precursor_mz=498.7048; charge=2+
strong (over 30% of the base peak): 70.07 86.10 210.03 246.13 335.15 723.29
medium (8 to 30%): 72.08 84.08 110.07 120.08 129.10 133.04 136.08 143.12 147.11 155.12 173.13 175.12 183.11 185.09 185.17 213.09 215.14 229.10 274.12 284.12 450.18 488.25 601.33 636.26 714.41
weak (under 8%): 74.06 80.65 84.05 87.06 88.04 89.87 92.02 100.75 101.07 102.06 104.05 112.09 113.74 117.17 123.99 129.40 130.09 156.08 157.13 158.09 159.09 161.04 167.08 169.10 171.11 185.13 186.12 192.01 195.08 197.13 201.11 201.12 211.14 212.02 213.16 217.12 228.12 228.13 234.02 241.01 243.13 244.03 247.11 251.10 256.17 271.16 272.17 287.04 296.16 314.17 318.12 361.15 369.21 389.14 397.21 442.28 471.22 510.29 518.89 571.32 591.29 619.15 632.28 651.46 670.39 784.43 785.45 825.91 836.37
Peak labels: 86.10 (imm. L/I), 88.04 (imm. D), 112.09 (imm. R-NH3), 133.04 (a1), 158.09 (y1-NH3), 159.09 (imm. W), 173.13 (internal-LS-CO), 175.12 (y1), 183.11 (internal-LS-H2O), 201.12 (internal-LS), 246.13 (a2), 274.12 (b2), 318.12 (y2-NH3), 335.15 (y2), 361.15 (b3), 389.14 (internal-SWD), 450.18 (y3), 636.26 (y4), 723.29 (y5), 836.37 (y6)
ID: C(cam)LSWDC(cam)R
Est. probability: 0.99
Neutral mass: 995.395 Da; Stretches of unproven order: none

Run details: Proteins were cut into peptides with trypsin. Note that the instrument was Q Exactive.